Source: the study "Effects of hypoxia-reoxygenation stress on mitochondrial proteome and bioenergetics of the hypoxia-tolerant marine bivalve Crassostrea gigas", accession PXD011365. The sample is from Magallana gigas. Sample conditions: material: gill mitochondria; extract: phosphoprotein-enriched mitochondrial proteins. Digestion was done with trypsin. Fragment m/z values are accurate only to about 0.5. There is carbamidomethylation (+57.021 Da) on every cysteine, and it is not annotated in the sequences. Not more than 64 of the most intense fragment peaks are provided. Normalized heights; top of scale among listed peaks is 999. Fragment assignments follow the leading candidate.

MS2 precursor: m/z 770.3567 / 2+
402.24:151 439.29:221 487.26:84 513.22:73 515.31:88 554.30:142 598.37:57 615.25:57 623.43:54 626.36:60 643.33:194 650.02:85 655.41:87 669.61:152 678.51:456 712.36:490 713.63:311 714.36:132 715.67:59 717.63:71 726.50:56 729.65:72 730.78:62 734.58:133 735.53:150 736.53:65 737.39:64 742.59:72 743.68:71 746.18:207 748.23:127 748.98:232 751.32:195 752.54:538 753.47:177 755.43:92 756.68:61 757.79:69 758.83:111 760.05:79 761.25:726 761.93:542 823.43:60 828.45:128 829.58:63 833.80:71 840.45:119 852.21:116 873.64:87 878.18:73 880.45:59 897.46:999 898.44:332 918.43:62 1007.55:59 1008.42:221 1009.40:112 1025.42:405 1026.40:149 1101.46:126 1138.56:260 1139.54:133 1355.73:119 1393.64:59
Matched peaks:
- 402.24: b4
- 439.29: y3
- 487.26: a5
- 513.22: y9++
- 515.31: b5
- 554.30: y4
- 626.36: b6-NH3
- 643.33: b6
- 650.02: y11++
- 655.41: y5
- 678.51: y12++
- 712.36: y6
- 713.63: y13++
- 761.25: precursor-H2O++
- 823.43: y7-NH3
- 828.45: b8
- 829.58: b8 13C
- 840.45: y7
- 880.45: y8-NH3
- 897.46: y8
- 898.44: y8 13C
- 1007.55: y9-H2O
- 1008.42: y9-NH3
- 1009.40: y9-NH3 13C
- 1025.42: y9
- 1026.40: y9 13C
- 1101.46: b11
- 1138.56: y10
- 1139.54: y10 13C
- 1355.73: y12
- 1393.64: b13
What it could be:
1. IAGCLQGQGTDYEK (confidence 0.99)
Modified residues: only the fixed ones | Formula: C64H102N18O24S | Theoretical neutral mass: 1538.7035 Da | Mass error: -3.0 ppm | Matched intensity: 61% | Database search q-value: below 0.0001 | Precursor neutral mass: 1538.699 Da